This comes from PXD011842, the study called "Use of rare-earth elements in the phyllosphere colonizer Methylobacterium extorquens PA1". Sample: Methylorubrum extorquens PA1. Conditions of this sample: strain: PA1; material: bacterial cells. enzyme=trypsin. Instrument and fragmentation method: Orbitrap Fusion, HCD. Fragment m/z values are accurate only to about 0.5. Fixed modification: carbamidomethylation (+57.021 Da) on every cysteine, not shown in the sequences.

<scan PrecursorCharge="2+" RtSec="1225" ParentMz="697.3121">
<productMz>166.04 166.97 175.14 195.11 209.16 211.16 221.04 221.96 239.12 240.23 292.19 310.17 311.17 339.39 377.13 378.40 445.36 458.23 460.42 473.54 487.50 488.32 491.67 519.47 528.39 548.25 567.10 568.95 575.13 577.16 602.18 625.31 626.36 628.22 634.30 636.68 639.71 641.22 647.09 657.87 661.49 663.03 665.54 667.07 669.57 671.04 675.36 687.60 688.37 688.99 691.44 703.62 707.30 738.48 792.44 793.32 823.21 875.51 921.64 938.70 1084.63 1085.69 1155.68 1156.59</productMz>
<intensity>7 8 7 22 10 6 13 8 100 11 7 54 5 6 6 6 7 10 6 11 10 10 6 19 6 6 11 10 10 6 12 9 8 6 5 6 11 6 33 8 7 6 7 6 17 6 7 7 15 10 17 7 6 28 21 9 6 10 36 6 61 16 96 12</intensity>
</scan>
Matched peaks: [(175.14, "y1 +R"), (377.13, "y3 +AM"), (519.47, "y5 +AA"), (634.30, "y6 +D"), (691.44, "y7 +G"), (792.44, "y8 +T"), (921.64, "y9 +E"), (1084.63, "y10 +Y"), (1155.68, "y11 +A"), (647.09, "y12++ +H"), (239.12, "b2 +TH"), (310.17, "b3 +A"), (473.54, "b4 +Y"), (602.18, "b5 +E"), (703.62, "b6 +T"), (875.51, "b8 +GD"), (221.04, "b2-H2O"), (292.19, "b3-H2O"), (211.16, "a2"), (445.36, "a4"), (675.36, "a6"), (688.37, "precursor-H2O++"), (793.32, "y8 iso1"), (1085.69, "y10 iso1"), (1156.59, "y11 iso1")]
Best match: THAYETGDAAAMR
Probability: 99%
Other possibilities: none found
Modified residues: none; Molecular formula: C57H88N18O21S; Theoretical neutral mass: 1392.6092 Da; Error: +0.3 ppm; Matched intensity: 63%; Source protein: Purine nucleoside phosphorylase (xapA, Q8VMV0); Residues: 80-92; Measured neutral mass: 1392.610 Da; Stretches of unproven order: A11-M12